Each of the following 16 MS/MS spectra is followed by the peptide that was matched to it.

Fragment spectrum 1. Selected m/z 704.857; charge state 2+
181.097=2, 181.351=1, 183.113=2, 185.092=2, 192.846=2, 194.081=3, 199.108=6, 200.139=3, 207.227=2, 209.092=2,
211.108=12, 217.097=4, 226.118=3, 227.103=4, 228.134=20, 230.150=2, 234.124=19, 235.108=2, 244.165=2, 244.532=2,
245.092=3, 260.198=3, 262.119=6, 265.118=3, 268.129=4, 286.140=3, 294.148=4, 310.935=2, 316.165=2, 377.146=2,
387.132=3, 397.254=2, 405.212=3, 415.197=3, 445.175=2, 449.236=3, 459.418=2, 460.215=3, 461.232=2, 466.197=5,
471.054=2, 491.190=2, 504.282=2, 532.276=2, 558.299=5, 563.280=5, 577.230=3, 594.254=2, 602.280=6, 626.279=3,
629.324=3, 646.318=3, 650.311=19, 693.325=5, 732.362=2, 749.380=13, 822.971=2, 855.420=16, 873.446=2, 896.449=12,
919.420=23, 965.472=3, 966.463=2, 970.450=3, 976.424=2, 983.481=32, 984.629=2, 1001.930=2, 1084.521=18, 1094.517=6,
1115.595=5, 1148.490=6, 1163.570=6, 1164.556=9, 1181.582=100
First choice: VQPTSFVSNNSTK
Confidence: 0.99
Labelled peaks:
449.236: y4
563.280: y5 +N
650.311: y6 +S
749.380: y7 +V
896.449: y8 +F
983.481: y9 +S
1084.521: y10 +T
1181.582: y11 +P
228.134: b2 +VQ
230.150: y2-H2O
965.472: y9-H2O
966.463: y9-NH3
1163.570: y11-H2O
1164.556: y11-NH3
646.318: y12-H2O^2
211.108: b2-NH3
200.139: a2
181.097: int PT-H2O
199.108: int PT
217.097: int SF-H2O
226.118: int QP
235.108: int SF
268.129: int PTS-H2O
286.140: int PTS
415.197: int VSNN
532.276: int PTSFV

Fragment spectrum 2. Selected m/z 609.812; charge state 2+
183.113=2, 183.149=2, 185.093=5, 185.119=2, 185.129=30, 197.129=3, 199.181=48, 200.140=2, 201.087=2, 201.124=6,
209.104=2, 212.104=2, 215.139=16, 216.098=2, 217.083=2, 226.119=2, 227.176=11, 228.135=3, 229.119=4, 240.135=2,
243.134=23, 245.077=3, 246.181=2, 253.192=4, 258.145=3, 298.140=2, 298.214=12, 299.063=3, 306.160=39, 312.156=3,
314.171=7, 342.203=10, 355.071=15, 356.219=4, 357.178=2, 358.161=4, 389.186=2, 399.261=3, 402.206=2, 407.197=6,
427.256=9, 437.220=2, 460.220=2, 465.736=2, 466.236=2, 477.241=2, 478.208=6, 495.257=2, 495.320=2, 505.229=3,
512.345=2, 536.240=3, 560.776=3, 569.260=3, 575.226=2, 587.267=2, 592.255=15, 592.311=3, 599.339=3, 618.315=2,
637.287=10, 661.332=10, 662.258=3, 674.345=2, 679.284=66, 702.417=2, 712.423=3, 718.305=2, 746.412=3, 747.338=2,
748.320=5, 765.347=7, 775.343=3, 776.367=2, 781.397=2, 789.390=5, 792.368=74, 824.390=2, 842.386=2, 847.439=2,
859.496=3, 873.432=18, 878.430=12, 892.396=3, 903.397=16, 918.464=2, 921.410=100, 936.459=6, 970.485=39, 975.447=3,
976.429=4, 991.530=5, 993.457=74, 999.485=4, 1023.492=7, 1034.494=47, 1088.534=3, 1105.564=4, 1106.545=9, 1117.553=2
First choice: ALIELSNGDMR
Confidence: 0.99
Labelled peaks:
306.160: y2 +MR
478.208: y4 +GD
592.255: y5 +N
679.284: y6 +S
792.368: y7 +L
921.410: y8 +E
1034.494: y9 +I
185.129: b2 +AL
298.214: b3 +I
427.256: b4 +E
575.226: y5-NH3
662.258: y6-NH3
775.343: y7-NH3
903.397: y8-H2O
399.261: a4
183.113: int LS-H2O
199.181: int LI-CO
201.124: int LS
215.139: int IE-CO
227.176: int LI
243.134: int IE
356.219: int LIE

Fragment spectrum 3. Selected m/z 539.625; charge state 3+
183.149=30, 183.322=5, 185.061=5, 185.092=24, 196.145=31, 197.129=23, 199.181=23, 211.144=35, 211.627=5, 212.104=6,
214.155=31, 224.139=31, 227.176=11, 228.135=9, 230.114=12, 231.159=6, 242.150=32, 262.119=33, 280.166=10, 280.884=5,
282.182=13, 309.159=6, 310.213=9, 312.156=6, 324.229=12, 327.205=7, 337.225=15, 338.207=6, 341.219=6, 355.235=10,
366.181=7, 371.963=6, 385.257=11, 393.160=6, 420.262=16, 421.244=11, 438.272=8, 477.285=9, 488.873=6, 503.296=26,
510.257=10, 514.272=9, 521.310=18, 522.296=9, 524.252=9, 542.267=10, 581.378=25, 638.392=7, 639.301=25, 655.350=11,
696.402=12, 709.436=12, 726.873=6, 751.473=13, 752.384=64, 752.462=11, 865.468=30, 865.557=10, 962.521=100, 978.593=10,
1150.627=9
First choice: EMAPLLPLIESFEK
Confidence: 0.90
Labelled peaks:
510.257: y4
639.301: y5 +E
752.384: y6 +I
962.521: y8 +PL
542.267: b5
655.350: b6 +L
524.252: b5-H2O
514.272: a5
282.182: int APL
324.229: int PLL

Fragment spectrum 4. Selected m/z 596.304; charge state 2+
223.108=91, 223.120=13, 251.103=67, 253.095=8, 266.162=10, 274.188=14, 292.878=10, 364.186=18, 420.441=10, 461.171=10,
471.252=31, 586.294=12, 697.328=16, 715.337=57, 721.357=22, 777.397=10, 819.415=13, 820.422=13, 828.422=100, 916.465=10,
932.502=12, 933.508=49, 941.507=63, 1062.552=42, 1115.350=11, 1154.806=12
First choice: SYIIENTSHK
Confidence: 0.90
Labelled peaks:
586.294: y5
715.337: y6 +E
828.422: y7 +I
941.507: y8 +I
471.252: y8^2
251.103: b2 +SY
364.186: b3 +I
266.162: y2-H2O
697.328: y6-H2O
223.108: a2

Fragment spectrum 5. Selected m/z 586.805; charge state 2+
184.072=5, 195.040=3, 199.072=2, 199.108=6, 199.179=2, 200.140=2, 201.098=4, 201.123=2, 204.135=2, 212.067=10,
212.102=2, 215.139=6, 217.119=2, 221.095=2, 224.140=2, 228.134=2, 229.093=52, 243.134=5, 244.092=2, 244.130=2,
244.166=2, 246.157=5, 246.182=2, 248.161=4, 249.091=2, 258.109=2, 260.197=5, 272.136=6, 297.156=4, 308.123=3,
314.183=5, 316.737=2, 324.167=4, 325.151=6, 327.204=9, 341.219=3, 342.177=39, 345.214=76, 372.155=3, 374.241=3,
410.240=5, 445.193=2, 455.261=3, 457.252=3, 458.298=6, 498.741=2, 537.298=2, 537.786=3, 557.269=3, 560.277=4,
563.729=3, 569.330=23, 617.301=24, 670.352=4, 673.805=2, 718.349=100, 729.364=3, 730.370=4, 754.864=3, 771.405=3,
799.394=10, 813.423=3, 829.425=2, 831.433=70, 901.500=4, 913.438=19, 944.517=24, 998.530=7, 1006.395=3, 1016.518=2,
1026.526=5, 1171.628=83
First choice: NNLITGGQEAR
Confidence: 0.99
Labelled peaks:
246.157: y2 +AR
560.277: y5 +GQE
617.301: y6 +G
718.349: y7 +T
831.433: y8 +I
944.517: y9 +L
229.093: b2 +NN
342.177: b3 +L
455.261: b4 +I
670.352: b7 +TGG
813.423: y8-H2O
212.067: b2-NH3
324.167: b3-H2O
325.151: b3-NH3
201.098: a2
314.183: a3
200.140: int NL-CO
215.139: int IT
228.134: int NL
258.109: int QE
341.219: int NLI

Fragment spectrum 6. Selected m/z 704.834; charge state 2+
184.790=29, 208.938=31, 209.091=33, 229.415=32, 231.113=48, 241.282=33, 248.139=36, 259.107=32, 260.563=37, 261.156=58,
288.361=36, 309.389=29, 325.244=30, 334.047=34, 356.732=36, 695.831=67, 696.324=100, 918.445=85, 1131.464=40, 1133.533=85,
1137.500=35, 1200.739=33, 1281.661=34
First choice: QFSQGYHSNVNK
Confidence: 0.90
Labelled peaks:
261.156: y2 +NK
918.445: y8
1133.533: y10 +SQ
259.107: b2-NH3
1131.464: b10-NH3
248.139: a2
695.831: precursor-H2O^2
696.324: precursor-NH3^2

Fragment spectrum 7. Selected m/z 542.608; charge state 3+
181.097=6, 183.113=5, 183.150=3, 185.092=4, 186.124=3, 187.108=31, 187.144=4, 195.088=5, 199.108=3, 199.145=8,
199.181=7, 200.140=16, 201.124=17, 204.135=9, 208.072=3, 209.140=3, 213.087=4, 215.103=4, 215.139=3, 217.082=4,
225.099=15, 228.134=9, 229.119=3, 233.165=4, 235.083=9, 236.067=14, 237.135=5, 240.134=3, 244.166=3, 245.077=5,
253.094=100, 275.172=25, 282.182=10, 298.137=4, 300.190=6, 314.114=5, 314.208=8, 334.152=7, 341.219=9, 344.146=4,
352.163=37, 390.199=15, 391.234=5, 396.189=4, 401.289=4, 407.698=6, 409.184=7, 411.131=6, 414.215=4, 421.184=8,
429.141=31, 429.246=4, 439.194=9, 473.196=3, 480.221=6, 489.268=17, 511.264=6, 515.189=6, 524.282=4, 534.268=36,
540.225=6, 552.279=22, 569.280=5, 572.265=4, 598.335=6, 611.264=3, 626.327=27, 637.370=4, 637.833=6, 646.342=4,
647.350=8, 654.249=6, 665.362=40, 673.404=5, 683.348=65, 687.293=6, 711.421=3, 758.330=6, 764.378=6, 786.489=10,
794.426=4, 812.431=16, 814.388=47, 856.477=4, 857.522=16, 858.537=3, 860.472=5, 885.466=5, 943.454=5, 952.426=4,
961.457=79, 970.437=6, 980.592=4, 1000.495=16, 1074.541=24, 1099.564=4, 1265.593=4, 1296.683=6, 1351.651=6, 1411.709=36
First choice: DHVSLIFMGHVDAGK
Confidence: 0.99
Labelled peaks:
204.135: y2 +GK
275.172: y3 +A
390.199: y4 +D
489.268: y5 +V
626.327: y6 +H
683.348: y7 +G
814.388: y8 +M
407.698: y8^2
961.457: y9 +F
1074.541: y10 +I
637.833: y12^2 +SL
253.094: b2 +DH
352.163: b3 +V
439.194: b4 +S
552.279: b5 +L
665.362: b6 +I
812.431: b7 +F
1000.495: b9 +MG
569.280: b10^2 +H
1351.651: b12 +VD
186.124: y2-H2O
187.108: y2-NH3
235.083: b2-H2O
334.152: b3-H2O
421.184: b4-H2O
534.268: b5-H2O
647.350: b6-H2O
794.426: b7-H2O
225.099: a2
524.282: a5
637.370: a6
183.113: int SL-H2O
195.088: int GH
201.124: int SL
209.140: int HV-CO
215.103: int VD
237.135: int HV
282.182: int VSL-H2O
300.190: int VSL
314.208: int SLI
409.184: int GHVD
473.196: int FMGH

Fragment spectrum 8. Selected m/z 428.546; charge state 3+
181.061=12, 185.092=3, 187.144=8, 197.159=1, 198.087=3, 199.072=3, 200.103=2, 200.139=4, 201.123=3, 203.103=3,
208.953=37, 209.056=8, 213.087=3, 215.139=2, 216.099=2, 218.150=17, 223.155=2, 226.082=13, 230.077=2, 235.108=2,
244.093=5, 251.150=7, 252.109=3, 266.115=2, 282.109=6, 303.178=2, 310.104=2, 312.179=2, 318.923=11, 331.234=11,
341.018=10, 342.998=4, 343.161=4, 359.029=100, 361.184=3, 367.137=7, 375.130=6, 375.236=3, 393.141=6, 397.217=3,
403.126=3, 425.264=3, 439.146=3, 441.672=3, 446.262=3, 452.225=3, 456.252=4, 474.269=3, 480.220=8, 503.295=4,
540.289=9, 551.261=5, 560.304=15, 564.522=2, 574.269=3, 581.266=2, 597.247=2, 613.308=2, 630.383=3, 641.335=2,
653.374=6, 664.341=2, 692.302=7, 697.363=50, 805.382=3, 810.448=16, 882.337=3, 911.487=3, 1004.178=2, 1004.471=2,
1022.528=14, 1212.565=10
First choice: ENETLHNDIAK
Confidence: 0.99
Labelled peaks:
218.150: y2 +AK
331.234: y3 +I
446.262: y4 +D
560.304: y5 +N
697.363: y6 +H
810.448: y7 +L
911.487: y8 +T
456.252: y8^2
244.093: b2 +EN
200.139: y2-H2O
201.123: y2-NH3
397.217: y7-NH3^2
1022.528: y9-H2O
226.082: b2-H2O
216.099: a2
343.161: int NDI
367.137: int HND
480.220: int LHND

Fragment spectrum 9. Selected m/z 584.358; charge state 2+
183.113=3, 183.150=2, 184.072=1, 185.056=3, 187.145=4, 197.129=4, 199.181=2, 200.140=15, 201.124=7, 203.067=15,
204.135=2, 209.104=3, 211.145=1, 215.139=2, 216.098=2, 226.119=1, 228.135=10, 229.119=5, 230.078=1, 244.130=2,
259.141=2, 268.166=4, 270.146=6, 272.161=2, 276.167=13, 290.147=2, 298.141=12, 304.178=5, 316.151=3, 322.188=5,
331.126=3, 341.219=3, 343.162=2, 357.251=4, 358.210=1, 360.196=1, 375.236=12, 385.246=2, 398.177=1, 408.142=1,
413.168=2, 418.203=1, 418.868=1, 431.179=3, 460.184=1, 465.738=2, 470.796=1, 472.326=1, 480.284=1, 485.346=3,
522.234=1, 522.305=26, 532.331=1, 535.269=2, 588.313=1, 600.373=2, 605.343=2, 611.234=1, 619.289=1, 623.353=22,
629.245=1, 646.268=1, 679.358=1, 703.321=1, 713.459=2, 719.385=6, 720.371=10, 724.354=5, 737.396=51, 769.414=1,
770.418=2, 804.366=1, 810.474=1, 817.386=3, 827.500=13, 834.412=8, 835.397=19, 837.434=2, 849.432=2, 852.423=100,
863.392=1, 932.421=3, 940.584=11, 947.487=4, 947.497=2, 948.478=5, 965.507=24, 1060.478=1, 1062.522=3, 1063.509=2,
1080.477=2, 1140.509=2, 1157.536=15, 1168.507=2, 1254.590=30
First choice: NLINIDKPIK
Confidence: 0.90
Labelled peaks:
357.251: y3 +PIK
485.346: y4 +K
600.373: y5 +D
713.459: y6 +I
827.500: y7 +N
940.584: y8 +I
470.796: y8^2
228.135: b2 +NL
341.219: b3 +I
810.474: y7-NH3
200.140: a2

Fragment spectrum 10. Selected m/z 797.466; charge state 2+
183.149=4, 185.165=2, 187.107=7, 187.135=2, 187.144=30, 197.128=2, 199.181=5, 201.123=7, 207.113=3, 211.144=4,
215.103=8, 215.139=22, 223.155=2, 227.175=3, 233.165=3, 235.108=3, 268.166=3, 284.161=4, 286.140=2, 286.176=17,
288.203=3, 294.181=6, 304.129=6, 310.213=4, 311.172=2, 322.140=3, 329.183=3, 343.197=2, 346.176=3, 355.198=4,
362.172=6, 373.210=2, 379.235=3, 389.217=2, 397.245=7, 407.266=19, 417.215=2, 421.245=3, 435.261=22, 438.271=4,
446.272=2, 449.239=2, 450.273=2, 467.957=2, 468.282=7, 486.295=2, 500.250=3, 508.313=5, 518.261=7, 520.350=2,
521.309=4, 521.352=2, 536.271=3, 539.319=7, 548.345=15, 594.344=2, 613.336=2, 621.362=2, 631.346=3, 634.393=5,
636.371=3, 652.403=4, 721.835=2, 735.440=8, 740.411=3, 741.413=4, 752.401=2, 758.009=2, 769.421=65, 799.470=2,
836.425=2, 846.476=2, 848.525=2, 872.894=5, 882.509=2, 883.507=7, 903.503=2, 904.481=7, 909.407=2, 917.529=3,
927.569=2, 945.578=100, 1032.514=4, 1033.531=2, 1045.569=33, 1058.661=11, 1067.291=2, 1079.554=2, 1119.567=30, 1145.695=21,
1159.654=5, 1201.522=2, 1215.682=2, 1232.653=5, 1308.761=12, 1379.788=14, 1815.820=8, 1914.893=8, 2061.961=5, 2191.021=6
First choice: TLAYSIPIVQTLFK
Confidence: 0.99
Labelled peaks:
294.181: y2 +FK
407.266: y3 +L
508.313: y4 +T
636.371: y5 +Q
735.440: y6 +V
848.525: y7 +I
945.578: y8 +P
1058.661: y9 +I
1145.695: y10 +S
1308.761: y11 +Y
1379.788: y12 +A
215.139: b2 +TL
286.176: b3 +A
449.239: b4 +Y
536.271: b5 +S
927.569: y8-H2O
197.128: b2-H2O
268.166: b3-H2O
518.261: b5-H2O
631.346: b6-H2O
187.144: a2
421.245: a4
183.149: int IP-CO
201.123: int SI
207.113: int AY-CO
211.144: int IP
235.108: int AY
304.129: int AYS-H2O
310.213: int PIV
311.172: int VQT-H2O
322.140: int AYS
329.183: int VQT
343.197: int QTL
438.271: int PIVQ
539.319: int PIVQT
652.403: int PIVQTL

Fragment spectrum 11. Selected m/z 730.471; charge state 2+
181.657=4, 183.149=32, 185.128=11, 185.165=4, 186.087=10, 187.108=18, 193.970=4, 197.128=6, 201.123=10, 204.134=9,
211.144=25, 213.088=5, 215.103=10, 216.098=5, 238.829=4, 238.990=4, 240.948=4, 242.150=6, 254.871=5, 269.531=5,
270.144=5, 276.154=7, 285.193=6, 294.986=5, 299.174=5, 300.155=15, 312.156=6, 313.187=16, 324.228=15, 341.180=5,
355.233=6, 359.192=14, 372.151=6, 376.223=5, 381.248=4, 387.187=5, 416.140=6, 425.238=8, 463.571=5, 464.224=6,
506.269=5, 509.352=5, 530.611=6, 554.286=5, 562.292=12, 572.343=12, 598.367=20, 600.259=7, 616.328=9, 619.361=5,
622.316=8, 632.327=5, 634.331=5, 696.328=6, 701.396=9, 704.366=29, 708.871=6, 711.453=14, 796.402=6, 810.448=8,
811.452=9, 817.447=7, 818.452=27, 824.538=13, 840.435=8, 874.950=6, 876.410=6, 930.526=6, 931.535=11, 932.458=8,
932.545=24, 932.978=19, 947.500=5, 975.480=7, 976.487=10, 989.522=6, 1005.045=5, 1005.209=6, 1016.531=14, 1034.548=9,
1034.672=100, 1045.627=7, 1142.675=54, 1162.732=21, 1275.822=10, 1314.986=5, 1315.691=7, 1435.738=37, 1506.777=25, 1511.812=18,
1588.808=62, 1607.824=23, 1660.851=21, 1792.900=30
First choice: AIIGAPLLLGGPVLR
Confidence: 0.99
Labelled peaks:
598.367: y6
711.453: y7 +L
824.538: y8 +L
1034.672: y10 +PL
1162.732: y12 +GA
1275.822: y13 +I
185.128: b2 +AI
355.233: b4 +IG

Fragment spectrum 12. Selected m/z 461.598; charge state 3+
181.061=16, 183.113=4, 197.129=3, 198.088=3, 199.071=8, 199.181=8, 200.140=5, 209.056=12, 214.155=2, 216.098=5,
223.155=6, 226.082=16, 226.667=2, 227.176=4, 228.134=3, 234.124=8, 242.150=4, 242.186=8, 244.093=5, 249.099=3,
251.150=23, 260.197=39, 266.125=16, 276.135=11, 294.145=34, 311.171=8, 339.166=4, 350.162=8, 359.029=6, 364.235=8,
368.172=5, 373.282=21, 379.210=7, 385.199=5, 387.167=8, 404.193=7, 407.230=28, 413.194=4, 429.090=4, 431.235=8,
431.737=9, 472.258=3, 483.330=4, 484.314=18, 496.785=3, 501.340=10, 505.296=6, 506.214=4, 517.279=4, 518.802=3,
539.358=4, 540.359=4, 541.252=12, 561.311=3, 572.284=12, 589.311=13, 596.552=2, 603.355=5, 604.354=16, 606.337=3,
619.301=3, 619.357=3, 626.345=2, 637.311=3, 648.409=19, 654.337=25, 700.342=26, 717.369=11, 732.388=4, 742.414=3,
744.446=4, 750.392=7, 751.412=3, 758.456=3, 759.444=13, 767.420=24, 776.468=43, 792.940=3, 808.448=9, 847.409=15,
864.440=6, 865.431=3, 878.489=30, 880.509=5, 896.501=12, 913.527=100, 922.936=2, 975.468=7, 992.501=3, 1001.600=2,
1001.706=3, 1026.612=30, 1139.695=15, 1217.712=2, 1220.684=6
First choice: ENLLHQFQILK
Confidence: 0.99
Labelled peaks:
260.197: y2 +LK
373.282: y3 +I
501.340: y4 +Q
648.409: y5 +F
776.468: y6 +Q
913.527: y7 +H
1026.612: y8 +L
1139.695: y9 +L
244.093: b2 +EN
242.186: y2-H2O
483.330: y4-H2O
484.314: y4-NH3
759.444: y6-NH3
896.501: y7-NH3
505.296: y8-NH3^2
226.082: b2-H2O
339.166: b3-H2O
589.311: b5-H2O
717.369: b6-H2O
864.440: b7-H2O
992.501: b8-H2O
216.098: a2
199.181: int LL-CO
200.140: int NL-CO
214.155: int QI-CO
223.155: int LH-CO
227.176: int LL
228.134: int NL
242.150: int QI
251.150: int LH
266.125: int HQ
276.135: int QF
364.235: int LLH
379.210: int LHQ
404.193: int QFQ
413.194: int HQF
517.279: int QFQI
541.252: int HQFQ

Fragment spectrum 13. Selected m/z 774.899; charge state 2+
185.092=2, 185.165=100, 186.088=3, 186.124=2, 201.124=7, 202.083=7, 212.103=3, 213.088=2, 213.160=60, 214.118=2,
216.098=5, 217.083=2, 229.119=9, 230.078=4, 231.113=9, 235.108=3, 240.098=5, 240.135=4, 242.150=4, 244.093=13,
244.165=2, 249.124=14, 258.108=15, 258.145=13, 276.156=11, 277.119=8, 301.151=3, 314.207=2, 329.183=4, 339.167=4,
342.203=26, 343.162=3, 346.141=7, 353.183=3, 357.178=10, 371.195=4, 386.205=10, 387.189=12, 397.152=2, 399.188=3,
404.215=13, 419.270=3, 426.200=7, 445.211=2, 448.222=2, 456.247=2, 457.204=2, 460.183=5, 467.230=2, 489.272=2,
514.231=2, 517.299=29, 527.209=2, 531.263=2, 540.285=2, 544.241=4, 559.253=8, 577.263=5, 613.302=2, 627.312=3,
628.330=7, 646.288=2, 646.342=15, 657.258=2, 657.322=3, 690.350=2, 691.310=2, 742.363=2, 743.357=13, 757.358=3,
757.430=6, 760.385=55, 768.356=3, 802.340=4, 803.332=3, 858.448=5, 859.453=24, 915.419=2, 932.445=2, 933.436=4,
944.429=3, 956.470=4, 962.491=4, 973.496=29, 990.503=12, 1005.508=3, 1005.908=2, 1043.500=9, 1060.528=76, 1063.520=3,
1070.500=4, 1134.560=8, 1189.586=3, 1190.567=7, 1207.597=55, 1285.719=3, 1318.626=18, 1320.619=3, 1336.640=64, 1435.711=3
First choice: LVEFSNVNELQEK
Confidence: 0.99
Labelled peaks:
276.156: y2 +EK
404.215: y3 +Q
517.299: y4 +L
646.342: y5 +E
760.385: y6 +N
859.453: y7 +V
973.496: y8 +N
1060.528: y9 +S
1207.597: y10 +F
1336.640: y11 +E
1435.711: y12 +V
213.160: b2 +LV
342.203: b3 +E
489.272: b4 +F
690.350: b6 +SN
258.145: y2-H2O
386.205: y3-H2O
387.189: y3-NH3
628.330: y5-H2O
743.357: y6-NH3
956.470: y8-NH3
1043.500: y9-NH3
1189.586: y10-H2O
1190.567: y10-NH3
1318.626: y11-H2O
185.165: a2
314.207: a3
186.124: int NV-CO
201.124: int VE-CO
202.083: int SN
214.118: int NV
216.098: int NE-CO
229.119: int VE
235.108: int FS
240.098: int QE-H2O
242.150: int LQ
244.093: int NE
249.124: int EF-CO
258.108: int QE
277.119: int EF
301.151: int SNV
339.167: int NEL-H2O
343.162: int VNE
353.183: int ELQ-H2O
357.178: int NEL
371.195: int ELQ
448.222: int FSNV
456.247: int VNEL
457.204: int NVNE

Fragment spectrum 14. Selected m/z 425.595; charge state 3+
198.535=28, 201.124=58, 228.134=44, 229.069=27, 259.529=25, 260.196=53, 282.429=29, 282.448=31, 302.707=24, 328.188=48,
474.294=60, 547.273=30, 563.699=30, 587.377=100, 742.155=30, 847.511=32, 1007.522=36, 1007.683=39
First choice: SILNFLIDVLK
Confidence: 0.90
Labelled peaks:
260.196: y2 +LK
474.294: y4 +DV
587.377: y5 +I
201.124: b2 +SI
328.188: int IDV

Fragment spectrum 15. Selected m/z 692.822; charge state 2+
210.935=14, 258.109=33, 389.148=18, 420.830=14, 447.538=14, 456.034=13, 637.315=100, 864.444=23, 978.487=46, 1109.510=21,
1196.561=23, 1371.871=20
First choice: STSMNNLSSGTSAK
Confidence: 0.90
Labelled peaks:
637.315: y7
864.444: y9 +NL
978.487: y10 +N
1196.561: y12 +SM
258.109: b3-H2O
389.148: b4-H2O

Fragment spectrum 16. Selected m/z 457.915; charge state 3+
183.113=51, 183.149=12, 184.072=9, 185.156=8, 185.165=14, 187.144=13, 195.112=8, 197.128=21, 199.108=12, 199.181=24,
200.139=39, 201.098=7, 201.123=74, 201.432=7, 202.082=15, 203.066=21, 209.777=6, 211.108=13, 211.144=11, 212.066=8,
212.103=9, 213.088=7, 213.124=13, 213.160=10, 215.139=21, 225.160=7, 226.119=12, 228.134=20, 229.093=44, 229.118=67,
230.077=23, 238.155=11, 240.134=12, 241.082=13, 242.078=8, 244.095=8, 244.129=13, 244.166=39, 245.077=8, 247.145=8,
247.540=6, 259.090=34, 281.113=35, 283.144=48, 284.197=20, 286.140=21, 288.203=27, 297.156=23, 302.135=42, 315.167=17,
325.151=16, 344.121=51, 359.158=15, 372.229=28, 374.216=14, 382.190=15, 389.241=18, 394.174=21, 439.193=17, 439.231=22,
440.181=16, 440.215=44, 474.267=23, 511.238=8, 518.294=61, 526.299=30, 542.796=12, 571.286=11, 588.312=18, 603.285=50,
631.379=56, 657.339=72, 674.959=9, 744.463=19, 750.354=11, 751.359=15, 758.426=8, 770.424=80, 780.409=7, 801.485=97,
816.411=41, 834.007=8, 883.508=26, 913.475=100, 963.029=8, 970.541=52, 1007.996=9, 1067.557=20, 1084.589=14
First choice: SSLNSLIMHLEK
Confidence: 0.99
Labelled peaks:
389.241: y3 +LEK
526.299: y4 +H
657.339: y5 +M
770.424: y6 +I
883.508: y7 +L
970.541: y8 +S
1084.589: y9 +N
542.796: y9^2
1067.557: y9-NH3

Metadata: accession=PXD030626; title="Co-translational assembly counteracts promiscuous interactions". The sample is from Saccharomyces cerevisiae. Enzyme used for proteolysis: trypsin. Spectrometer: Orbitrap Fusion Lumos. These are deconvoluted peaks, so an ion of higher charge, the precursor included, can appear at its 1+ m/z.